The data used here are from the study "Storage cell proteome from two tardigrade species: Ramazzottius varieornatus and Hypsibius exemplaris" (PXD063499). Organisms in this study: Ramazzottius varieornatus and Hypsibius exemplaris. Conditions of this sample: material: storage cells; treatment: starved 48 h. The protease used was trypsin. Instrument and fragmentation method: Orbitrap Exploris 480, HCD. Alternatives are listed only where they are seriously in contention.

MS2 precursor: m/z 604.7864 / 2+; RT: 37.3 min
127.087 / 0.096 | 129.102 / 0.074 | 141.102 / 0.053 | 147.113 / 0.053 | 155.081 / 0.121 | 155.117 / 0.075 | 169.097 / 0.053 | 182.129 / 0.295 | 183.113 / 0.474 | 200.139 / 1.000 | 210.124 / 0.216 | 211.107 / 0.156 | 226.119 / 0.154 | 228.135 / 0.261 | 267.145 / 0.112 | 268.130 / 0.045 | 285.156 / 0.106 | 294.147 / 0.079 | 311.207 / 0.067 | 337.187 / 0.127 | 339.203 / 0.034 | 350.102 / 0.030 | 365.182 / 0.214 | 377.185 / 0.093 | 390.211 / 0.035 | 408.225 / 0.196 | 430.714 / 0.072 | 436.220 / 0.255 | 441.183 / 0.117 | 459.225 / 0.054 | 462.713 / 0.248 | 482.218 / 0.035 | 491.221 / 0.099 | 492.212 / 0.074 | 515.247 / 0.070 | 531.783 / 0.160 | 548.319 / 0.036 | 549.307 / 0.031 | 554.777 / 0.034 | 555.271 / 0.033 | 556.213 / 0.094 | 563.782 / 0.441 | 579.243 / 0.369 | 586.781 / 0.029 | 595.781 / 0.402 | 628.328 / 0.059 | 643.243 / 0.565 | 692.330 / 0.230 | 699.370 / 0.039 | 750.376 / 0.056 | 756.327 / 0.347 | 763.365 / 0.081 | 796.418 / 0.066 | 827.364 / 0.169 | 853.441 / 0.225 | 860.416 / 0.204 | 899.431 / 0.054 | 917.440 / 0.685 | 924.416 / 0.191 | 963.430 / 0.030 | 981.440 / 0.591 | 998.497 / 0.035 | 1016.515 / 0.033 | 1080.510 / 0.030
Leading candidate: QVGPALSDM[+15.9949]M[+15.9949]K
Est. probability: 0.99
PTMs: oxidation on M9 and oxidation on M10
Calculated monoisotopic mass: 1207.5577 Da
Error: +0.5 ppm
Cleavages seen: 10 of 10
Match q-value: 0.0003
Protein: Tetraspanin (RvY_01190-1, A0A1D1UQ65)
Taxon: Ramazzottius varieornatus
Order not fixed by the main ion series: none
Fragment annotation: 147.113 = y(1) +K | 294.147 = y(2) +M[+15.9949] | 441.183 = y(3) +M[+15.9949] | 556.213 = y(4) +D | 643.243 = y(5) +S | 756.327 = y(6) +L | 827.364 = y(7) +A | 924.416 = y(8) +P | 462.713 = y(8)++ | 981.440 = y(9) +G | 491.221 = y(9)++ | 1080.510 = y(10) +V | 228.135 = b(2) +QV | 285.156 = b(3) +G | 129.102 = y(1)-H2O | 377.185 = y(3)-CH4SO | 492.212 = y(4)-CH4SO | 579.243 = y(5)-CH4SO | 692.330 = y(6)-CH4SO | 763.365 = y(7)-CH4SO | 860.416 = y(8)-CH4SO | 430.714 = y(8)-CH4SO++ | 917.440 = y(9)-CH4SO | 963.430 = y(9)-H2O | 459.225 = y(9)-CH4SO++ | 482.218 = y(9)-H2O++ | 1016.515 = y(10)-CH4SO | 210.124 = b(2)-H2O | 211.107 = b(2)-NH3 | 267.145 = b(3)-H2O | 268.130 = b(3)-NH3 | 365.182 = b(4)-NH3 | 436.220 = b(5)-NH3 | 548.319 = b(6)-H2O | 549.307 = b(6)-NH3 | 750.376 = b(8)-H2O | 200.139 = a(2) | 595.781 = prec-H2O++ | 127.087 = internal GP-CO | 141.102 = internal PA-CO | 155.081 = internal GP | 169.097 = internal PA | 226.119 = internal GPA | 339.203 = internal GPAL | 350.102 = internal SDM[+15.9949]